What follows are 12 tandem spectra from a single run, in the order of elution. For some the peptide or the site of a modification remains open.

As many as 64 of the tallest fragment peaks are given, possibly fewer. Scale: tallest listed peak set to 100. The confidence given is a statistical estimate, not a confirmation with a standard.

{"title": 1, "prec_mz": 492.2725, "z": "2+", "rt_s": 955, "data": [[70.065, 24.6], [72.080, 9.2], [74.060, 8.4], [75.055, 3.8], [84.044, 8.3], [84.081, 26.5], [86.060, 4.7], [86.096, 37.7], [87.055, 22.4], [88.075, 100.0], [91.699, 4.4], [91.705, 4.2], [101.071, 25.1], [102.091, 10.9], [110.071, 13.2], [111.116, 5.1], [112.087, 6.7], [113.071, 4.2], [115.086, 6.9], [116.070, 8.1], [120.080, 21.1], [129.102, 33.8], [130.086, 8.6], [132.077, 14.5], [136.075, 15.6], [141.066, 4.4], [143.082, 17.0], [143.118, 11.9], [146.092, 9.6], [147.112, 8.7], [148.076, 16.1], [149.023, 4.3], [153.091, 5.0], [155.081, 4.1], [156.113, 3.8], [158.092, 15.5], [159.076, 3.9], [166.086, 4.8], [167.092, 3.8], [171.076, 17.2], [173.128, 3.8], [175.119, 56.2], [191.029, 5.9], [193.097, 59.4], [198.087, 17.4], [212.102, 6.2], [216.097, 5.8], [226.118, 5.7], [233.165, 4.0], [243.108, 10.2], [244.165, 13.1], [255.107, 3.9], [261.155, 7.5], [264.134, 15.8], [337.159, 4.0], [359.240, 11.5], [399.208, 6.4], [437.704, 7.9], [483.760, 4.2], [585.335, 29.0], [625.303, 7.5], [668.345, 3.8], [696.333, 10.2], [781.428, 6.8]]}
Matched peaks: no ion series assigned
Best hit: no confident match

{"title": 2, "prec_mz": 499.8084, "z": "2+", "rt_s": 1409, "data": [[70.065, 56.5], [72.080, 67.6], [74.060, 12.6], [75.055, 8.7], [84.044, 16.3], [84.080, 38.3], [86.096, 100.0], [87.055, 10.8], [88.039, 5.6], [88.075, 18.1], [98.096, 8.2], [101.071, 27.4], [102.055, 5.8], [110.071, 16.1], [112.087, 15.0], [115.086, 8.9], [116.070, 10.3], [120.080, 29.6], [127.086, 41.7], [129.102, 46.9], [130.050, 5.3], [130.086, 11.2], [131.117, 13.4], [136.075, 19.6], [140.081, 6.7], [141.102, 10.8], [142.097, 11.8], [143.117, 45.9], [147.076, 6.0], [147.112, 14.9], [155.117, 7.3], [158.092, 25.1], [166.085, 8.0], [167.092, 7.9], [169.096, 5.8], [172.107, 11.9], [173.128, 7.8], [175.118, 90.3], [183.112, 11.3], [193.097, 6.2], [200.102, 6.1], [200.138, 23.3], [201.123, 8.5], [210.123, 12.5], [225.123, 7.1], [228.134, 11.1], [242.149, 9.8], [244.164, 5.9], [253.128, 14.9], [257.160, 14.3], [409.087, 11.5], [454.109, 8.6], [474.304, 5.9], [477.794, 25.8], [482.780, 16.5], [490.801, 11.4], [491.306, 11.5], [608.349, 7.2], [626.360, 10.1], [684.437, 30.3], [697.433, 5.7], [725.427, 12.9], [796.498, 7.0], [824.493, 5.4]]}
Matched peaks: no ion series assigned
Best hit: no reliable match

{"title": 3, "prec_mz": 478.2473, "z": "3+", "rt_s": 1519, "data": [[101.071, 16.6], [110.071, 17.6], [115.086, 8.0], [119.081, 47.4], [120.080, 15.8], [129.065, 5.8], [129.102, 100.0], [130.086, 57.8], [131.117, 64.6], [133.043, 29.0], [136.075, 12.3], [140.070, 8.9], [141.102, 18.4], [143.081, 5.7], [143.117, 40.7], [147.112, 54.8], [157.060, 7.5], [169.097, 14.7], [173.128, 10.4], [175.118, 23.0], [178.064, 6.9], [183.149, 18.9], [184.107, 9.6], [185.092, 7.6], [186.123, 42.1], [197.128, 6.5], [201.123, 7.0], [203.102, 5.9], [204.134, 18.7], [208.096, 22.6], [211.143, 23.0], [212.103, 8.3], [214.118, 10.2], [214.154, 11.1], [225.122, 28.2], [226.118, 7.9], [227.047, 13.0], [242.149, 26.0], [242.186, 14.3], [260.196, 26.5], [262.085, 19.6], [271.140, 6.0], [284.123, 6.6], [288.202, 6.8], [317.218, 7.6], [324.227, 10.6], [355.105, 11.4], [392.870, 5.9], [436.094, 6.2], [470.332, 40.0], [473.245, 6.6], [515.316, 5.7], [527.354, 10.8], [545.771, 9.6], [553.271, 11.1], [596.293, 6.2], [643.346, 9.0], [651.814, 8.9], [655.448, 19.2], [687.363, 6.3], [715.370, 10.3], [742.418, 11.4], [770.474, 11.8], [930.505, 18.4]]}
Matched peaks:
129.102 y1-18
130.086 y1-17
147.112 y1
470.332 y4
133.043 imm(C(cam))
225.122 b2-17
260.196 y2
242.149 b2
655.448 y5
930.505 y7
101.071 imm(Q)
242.186 y2-18
770.474 y6
214.154 a2
324.227 int. PLL
545.771 y8^2+
651.814 y10-17^2+
596.293 y9^2+
436.094 int. C(+57.02)C(+57.02)D
Best hit: LQTC(+57.02)C(+57.02)DK(+57.02)PLLK [70%]; anything else [30%]

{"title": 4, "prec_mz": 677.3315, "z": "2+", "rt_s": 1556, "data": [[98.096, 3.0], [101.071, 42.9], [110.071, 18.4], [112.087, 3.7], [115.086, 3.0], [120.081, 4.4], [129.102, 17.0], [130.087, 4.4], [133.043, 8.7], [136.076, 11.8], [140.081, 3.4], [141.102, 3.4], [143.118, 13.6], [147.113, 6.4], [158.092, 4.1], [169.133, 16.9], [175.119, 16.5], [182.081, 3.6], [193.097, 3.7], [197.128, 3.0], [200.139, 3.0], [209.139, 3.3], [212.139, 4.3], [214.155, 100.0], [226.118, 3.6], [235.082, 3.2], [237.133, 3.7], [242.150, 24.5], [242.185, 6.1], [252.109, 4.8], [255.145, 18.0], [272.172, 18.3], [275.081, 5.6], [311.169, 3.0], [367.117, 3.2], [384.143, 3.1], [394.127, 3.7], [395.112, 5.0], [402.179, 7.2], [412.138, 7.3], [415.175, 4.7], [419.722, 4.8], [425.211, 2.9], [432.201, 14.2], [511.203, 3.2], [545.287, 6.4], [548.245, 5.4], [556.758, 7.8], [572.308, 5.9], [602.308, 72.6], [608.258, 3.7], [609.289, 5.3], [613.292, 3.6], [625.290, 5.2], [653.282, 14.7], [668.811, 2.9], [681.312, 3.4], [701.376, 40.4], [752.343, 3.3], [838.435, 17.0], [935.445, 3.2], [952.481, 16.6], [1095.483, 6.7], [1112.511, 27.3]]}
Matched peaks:
214.155 a2
602.308 y5
101.071 a1
701.376 y6
1112.511 y9
242.150 b2
110.071 imm(H)
272.172 y2
255.145 y2-17
838.435 y7
952.481 y8
175.119 y1
653.282 b5
432.201 y3
133.043 imm(C(cam))
556.758 y9^2+
412.138 int. C(+57.02)NH
402.179 b3
1095.483 y9-17
545.287 y4
275.081 int. C(+57.02)N
548.245 y9-17^2+
625.290 a5
419.722 y7^2+
252.109 int. NH
415.175 y3-17
158.092 y1-17
237.133 int. HV
112.087 imm(R-17)
209.139 int. HV-28
935.445 y8-17
668.811 parent-17^2+
Best hit: (+57.02)-AIC(+57.02)NHVGLC(+57.02)PR [75%]; anything else [25%]

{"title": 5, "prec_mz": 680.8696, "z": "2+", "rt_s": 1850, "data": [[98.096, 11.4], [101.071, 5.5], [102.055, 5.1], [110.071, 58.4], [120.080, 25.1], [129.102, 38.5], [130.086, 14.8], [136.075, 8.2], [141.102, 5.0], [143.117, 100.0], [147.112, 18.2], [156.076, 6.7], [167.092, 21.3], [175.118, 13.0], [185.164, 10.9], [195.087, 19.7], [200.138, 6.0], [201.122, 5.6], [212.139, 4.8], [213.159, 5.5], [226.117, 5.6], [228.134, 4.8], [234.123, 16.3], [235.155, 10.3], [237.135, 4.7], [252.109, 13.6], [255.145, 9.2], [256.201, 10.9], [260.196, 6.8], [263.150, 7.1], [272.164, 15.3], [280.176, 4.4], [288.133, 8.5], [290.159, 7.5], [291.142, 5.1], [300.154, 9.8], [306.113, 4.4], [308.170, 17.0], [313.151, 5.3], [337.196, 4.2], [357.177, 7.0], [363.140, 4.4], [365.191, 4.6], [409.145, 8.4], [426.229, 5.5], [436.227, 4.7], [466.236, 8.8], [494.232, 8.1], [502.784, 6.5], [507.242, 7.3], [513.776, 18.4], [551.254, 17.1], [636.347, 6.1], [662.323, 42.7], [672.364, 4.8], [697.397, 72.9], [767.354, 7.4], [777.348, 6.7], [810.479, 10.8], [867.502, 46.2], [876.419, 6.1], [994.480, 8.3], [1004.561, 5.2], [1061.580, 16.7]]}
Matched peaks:
143.117 a1
697.397 y6
110.071 imm(H)
867.502 y8
167.092 int. GH-28
195.087 int. GH
551.254 b5
308.170 int. HGL
1061.580 y10
252.109 int. GHG
175.118 y1
810.479 y7
300.154 b2
255.145 y2-17
466.236 a4
494.232 b4
357.177 b3
502.784 y9^2+
200.138 int. NL-28
313.151 int. PTN
1004.561 y9
102.055 imm(E)
228.134 int. NL
365.191 int. GHGL
Best hit: (+57.02)-LEGHGLPTNLPR [70%]; LE(+57.02)GHGLPTNLPR [5%]; anything else [25%]

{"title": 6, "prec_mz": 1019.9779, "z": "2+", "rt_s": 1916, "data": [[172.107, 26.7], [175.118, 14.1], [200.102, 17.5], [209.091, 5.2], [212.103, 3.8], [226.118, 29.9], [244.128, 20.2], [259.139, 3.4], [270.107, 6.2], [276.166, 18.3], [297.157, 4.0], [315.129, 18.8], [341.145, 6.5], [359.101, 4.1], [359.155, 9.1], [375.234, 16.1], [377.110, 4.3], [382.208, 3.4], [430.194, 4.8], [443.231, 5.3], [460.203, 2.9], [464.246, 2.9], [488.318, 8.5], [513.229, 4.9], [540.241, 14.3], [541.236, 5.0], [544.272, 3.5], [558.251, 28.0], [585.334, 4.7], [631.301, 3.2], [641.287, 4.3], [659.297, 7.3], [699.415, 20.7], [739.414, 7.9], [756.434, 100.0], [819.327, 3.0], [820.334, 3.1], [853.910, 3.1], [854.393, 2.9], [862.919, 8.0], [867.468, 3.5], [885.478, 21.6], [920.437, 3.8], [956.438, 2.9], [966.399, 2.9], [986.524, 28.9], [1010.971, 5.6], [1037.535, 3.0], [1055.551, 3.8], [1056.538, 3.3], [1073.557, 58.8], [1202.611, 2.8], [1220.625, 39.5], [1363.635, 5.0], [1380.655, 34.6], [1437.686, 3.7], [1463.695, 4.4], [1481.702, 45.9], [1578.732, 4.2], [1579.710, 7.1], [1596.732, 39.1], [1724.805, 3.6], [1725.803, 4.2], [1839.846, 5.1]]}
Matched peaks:
756.434 y7
1073.557 y10
1481.702 y13
1220.625 y11
1596.732 y14
1380.655 y12
986.524 y9
558.251 b5
172.107 a2
885.478 y8
699.415 y6
244.128 int. DK
315.129 b3
276.166 y2
200.102 b2
375.234 y3
540.241 b5-18
175.118 y1
359.155 int. DKD
488.318 y4
862.919 y15^2+
739.414 y7-17
659.297 b6
1579.710 y14-17
1010.971 parent-18^2+
1839.846 y16
1363.635 y12-17
430.194 int. ADKD
585.334 y5-17
1463.695 y13-18
377.110 int. DTC(+57.02)
641.287 b6-18
1578.732 y14-18
359.101 int. DTC(+57.02)-18
920.437 y16^2+
1055.551 y10-18
212.103 int. PN
867.468 y8-18
259.139 y2-17
382.208 int. GPNL
1056.538 y10-17
631.301 a6
820.334 b7 M+1
853.910 y15-18^2+
819.327 b7
966.399 b8
460.203 int. DKDT
1202.611 y11-18
Best hit: (+57.02)-AADKDTC(+57.02)FSTEGPNLVTR [75%]; anything else [25%]

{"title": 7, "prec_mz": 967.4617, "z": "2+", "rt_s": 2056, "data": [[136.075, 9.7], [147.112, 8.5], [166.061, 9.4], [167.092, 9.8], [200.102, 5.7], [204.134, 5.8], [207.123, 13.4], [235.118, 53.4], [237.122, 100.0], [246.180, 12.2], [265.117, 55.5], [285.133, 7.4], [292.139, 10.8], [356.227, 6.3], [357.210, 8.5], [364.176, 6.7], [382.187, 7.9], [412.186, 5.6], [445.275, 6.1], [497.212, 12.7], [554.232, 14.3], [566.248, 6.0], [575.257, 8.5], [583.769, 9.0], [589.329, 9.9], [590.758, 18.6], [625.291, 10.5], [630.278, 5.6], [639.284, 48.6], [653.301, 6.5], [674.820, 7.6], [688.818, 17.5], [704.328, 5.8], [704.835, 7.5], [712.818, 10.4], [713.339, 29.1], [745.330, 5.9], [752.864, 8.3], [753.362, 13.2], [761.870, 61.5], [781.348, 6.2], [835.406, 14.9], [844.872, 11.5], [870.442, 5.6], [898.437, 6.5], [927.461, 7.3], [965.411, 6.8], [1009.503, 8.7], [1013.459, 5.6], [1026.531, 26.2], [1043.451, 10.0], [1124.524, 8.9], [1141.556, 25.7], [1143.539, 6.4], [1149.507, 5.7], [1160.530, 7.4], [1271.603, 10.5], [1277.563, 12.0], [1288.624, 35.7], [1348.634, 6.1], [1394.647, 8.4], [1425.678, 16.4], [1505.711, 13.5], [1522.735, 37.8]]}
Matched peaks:
237.122 a2
761.870 y14^2+
265.117 b2
235.118 int. PH
1522.735 y14
1288.624 y12
713.339 y13^2+
1026.531 y10
1141.556 y11
1425.678 y13
835.406 y15^2+
1505.711 y14-17
207.123 int. PH-28
753.362 y14-17^2+
497.212 int. PHFD
1271.603 y12-17
589.329 y6
136.075 imm(Y)
1124.524 y11-17
1009.503 y10-17
752.864 y14-18^2+
382.187 int. FPH
704.835 y13-17^2+
285.133 int. HF
927.461 y9
356.227 int. QVK
204.134 y2
200.102 int. AQ
412.186 b3
Best hit: TYFPHFDVSH(+57.02)GSAQVKG [75%]; anything else [25%]

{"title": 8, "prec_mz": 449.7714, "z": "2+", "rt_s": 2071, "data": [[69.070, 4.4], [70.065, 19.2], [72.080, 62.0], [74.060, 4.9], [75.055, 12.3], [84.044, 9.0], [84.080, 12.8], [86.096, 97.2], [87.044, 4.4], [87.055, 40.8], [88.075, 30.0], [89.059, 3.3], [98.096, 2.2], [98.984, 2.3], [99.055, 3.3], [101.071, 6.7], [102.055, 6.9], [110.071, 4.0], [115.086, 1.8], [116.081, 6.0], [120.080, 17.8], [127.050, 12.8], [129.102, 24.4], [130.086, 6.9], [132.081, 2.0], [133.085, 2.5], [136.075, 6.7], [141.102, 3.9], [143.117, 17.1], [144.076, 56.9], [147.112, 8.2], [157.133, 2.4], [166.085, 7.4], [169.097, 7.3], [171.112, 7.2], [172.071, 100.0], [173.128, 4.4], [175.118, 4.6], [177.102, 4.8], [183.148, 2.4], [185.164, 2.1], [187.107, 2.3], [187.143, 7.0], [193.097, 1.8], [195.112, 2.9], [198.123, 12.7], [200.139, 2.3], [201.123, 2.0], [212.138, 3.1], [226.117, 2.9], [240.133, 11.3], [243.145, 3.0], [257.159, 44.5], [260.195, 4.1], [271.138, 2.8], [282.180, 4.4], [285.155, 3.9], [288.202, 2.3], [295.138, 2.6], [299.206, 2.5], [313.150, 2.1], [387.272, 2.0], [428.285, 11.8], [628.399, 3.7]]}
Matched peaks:
172.071 b2
86.096 imm(L/I)
72.080 imm(V)
144.076 a2
87.055 a1
129.102 y1-18
70.065 imm(P)
84.080 imm(K-17)
428.285 y4
147.112 y1
169.097 int. PA
130.086 y1-17
173.128 int. SL-28
282.180 int. LPA
260.195 y2
141.102 int. PA-28
628.399 y6
243.145 a3
271.138 b3
187.107 int. VS
201.123 int. SL
Best hit: (+57.02)-GGVSLPALK [30%]; anything else [70%]

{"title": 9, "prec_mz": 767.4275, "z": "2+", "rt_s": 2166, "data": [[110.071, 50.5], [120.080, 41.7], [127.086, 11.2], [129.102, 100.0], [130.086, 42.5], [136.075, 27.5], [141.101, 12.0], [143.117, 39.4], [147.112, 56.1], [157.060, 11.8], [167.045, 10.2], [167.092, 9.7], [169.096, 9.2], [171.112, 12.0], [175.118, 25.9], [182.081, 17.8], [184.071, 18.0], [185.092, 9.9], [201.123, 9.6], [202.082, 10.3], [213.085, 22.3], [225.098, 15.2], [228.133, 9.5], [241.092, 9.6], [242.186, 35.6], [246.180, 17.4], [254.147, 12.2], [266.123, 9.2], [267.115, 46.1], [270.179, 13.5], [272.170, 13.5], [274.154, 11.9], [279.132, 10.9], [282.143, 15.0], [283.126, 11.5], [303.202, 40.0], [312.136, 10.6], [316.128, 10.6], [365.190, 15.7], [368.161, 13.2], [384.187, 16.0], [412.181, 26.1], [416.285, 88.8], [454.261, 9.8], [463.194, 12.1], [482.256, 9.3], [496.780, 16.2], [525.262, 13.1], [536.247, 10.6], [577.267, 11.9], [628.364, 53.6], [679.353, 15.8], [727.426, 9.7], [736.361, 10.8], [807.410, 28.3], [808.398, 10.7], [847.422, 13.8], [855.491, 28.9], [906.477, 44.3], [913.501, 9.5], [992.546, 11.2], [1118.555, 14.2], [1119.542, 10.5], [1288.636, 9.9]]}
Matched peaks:
129.102 y1-18
416.285 y4
147.112 y1
628.364 y6
110.071 imm(H)
906.477 b10
130.086 y1-17
303.202 y3
143.117 int. GL-28
855.491 y9
807.410 b9
213.085 int. PD
184.071 b2-18
246.180 y2
496.780 y10^2+
679.353 b7
365.190 int. GLHG
1118.555 b12
270.179 int. IGV
171.112 int. GL
992.546 y10
202.082 b2
185.092 int. PD-28
727.426 y7
241.092 b3-18
228.133 int. GLG
482.256 int. PDIGV
266.123 int. HGA
Best hit: (+57.02)-GSGLGLHGAVPDIGVK [25%]; anything else [75%]

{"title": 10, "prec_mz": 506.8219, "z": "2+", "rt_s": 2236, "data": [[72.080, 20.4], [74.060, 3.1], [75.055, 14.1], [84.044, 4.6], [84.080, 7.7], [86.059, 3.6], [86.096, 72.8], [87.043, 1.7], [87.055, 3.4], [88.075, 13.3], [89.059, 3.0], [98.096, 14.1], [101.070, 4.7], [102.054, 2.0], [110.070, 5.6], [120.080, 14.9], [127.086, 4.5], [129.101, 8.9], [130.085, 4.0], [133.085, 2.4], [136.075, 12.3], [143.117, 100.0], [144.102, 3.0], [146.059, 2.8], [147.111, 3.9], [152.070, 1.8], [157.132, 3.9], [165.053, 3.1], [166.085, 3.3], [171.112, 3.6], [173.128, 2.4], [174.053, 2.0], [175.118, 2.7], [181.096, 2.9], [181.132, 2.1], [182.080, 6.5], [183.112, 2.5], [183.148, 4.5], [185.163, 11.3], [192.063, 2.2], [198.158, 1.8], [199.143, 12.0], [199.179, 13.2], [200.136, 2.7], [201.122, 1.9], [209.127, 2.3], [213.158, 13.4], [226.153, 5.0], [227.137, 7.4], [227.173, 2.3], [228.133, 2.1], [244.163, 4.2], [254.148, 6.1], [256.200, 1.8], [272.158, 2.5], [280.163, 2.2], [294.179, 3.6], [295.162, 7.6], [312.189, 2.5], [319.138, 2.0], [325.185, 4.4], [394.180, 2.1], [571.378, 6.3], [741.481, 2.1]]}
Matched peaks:
143.117 a1
86.096 imm(L/I)
72.080 imm(V)
199.179 int. LL-28
129.101 y1-18
84.080 imm(K-17)
571.378 y5
254.148 b2-18
325.185 b3-18
244.163 a2
130.085 y1-17
147.111 y1
294.179 int. PTL-18
171.112 b1
74.060 imm(T)
312.189 int. PTL
272.158 b2
227.173 int. LL
741.481 y7
Best hit: (+57.02)-ITAVPTLLK [15%]; (+57.02)-LTAVPTLLK [15%]; anything else [70%]

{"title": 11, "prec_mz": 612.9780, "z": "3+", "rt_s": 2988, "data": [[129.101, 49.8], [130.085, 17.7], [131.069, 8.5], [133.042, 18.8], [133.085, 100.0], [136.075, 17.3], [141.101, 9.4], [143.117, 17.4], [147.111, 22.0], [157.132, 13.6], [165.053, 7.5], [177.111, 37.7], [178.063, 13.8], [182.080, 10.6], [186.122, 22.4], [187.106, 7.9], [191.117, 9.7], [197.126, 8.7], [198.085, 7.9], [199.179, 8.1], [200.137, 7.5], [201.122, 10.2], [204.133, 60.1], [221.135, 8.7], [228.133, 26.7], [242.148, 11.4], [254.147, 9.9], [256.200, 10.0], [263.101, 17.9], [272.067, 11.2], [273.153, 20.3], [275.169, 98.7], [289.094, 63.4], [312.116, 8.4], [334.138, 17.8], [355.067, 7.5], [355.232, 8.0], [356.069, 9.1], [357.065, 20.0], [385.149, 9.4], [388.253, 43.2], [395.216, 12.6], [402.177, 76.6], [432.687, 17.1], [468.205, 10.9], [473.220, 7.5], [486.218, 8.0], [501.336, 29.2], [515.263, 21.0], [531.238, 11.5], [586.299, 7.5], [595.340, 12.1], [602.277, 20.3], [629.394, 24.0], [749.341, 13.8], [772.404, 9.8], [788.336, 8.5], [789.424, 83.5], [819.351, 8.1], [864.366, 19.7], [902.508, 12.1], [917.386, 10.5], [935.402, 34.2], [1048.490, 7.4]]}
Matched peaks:
275.169 y3
789.424 y7
402.177 int. IC(+57.02)Q
289.094 int. C(+57.02)Q
204.133 y2
129.101 y1-18
388.253 y4
935.402 b8
501.336 y5
629.394 y6
186.122 y2-18
147.111 y1
515.263 int. IC(+57.02)QL
602.277 b5
273.153 b2
864.366 b7
133.042 imm(C(cam))
263.101 int. FD
334.138 int. AFD
130.085 y1-17
432.687 b7^2+
749.341 b6
395.216 y7^2+
902.508 y8
531.238 b4
242.148 int. QL
468.205 b8^2+
917.386 b8-18
772.404 y7-17
355.232 int. QLI
187.106 y2-17
1048.490 b9
Best hit: (+57.02)-SKEEAFDAIC(+57.02)QLIAGK [40%]; SK(+57.02)EEAFDAIC(+57.02)QLIAGK [15%]; anything else [45%]

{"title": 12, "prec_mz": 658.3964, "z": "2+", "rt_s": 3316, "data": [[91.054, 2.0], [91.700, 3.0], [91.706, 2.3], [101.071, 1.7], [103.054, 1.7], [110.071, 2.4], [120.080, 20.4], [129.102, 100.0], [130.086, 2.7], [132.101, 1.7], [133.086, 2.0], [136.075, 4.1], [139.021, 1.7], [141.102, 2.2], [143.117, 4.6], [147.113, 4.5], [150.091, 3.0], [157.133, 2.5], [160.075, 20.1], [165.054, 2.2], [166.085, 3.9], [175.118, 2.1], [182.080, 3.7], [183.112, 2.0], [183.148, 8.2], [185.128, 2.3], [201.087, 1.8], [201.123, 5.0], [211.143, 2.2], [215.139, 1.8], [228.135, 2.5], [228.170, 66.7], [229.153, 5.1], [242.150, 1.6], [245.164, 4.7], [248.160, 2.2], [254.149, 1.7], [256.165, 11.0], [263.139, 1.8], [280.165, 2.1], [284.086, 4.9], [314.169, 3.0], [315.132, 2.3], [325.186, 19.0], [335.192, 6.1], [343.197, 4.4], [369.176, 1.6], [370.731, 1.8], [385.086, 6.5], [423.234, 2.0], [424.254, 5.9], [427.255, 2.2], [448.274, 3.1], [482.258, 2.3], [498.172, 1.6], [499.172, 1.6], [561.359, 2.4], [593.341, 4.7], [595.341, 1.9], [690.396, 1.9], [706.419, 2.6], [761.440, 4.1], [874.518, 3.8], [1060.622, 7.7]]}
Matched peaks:
129.102 a1
228.170 a2
325.186 b3-18
256.165 b2
1060.622 y10
335.192 y3
424.254 b4-18
201.123 int. LS
147.113 y1
343.197 b3
761.440 y7
874.518 y8
448.274 y4
314.169 int. IAE
130.086 y1-17
157.133 int. IA-28
561.359 y5
185.128 int. IA
248.160 y2
427.255 int. IAEL
183.112 int. LS-18
690.396 y6
201.087 int. AE
Best hit: (+57.02)-VVSVIAELLSTK [75%]; anything else [25%]

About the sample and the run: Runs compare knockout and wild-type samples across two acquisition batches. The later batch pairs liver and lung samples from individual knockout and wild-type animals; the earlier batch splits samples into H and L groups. The proteins were cleaved with trypsin. Fragmentation = HCD.